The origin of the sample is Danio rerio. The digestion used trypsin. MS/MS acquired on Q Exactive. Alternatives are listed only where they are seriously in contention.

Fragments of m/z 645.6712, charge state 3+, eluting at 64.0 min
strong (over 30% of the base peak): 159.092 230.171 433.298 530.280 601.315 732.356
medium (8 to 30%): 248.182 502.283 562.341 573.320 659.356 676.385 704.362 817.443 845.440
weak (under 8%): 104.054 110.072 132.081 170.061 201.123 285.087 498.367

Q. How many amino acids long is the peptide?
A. Residues: 13.

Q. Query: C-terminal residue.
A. Lysine (K)

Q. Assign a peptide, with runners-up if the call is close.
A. {"(tmt)-DGQAMLWDLNEGK(tmt)": "very strong"}

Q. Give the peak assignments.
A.
  104.054 imm M
  159.092 imm W
  230.171 intact tag
  433.298 y2
  502.283 a3
  530.280 b3
  562.341 y3
  573.320 a4
  601.315 b4
  659.356 y4-NH3
  676.385 y4
  704.362 a5
  732.356 b5
  817.443 a6
  845.440 b6